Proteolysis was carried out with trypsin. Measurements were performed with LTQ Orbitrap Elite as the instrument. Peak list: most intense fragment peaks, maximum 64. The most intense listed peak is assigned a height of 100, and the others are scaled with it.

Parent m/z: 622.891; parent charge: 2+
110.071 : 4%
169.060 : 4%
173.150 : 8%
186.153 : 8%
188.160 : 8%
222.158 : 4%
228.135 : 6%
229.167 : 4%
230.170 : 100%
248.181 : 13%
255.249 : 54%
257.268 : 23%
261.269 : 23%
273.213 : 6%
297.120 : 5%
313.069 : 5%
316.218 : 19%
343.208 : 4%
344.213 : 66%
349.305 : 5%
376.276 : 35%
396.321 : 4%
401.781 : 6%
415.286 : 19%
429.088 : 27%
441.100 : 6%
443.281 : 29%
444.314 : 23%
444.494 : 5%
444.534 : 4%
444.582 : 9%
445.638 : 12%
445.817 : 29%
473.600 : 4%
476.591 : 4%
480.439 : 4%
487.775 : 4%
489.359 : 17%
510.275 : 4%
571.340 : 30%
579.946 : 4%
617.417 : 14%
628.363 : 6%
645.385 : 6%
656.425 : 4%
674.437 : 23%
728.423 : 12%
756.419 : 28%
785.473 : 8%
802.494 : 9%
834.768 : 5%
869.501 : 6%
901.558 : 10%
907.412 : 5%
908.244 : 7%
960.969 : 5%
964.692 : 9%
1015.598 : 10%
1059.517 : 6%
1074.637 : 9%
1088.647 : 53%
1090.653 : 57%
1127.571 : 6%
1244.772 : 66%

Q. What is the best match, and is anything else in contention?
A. (tmt)-NVQGQLK(tmt), very high, 99%

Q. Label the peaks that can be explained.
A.
whole tag 230.170
a1 316.218
b1 344.213
y1 376.276
a2 415.286
b2 443.281
y2 489.359
b3 571.340
y3 617.417
b4 628.363
y4-H2O 656.425
y4 674.437
a5 728.423
b5 756.419
y5-NH3 785.473
y5 802.494
b6 869.501
y6 901.558
parent 1244.772

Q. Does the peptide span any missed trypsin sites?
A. Missed cleavages: none.

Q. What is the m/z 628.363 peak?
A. m/z 628.363 corresponds to b4, i.e. the first 4 residues (NVQG), charge 1+.

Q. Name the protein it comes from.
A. Myosin heavy chain, fast skeletal muscle-like (A0A3Q2D0I9), residues 1646 to 1652 (other genes whose proteins hold it: 5).

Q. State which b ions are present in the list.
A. b1, b2, b3, b4, b5 and b6.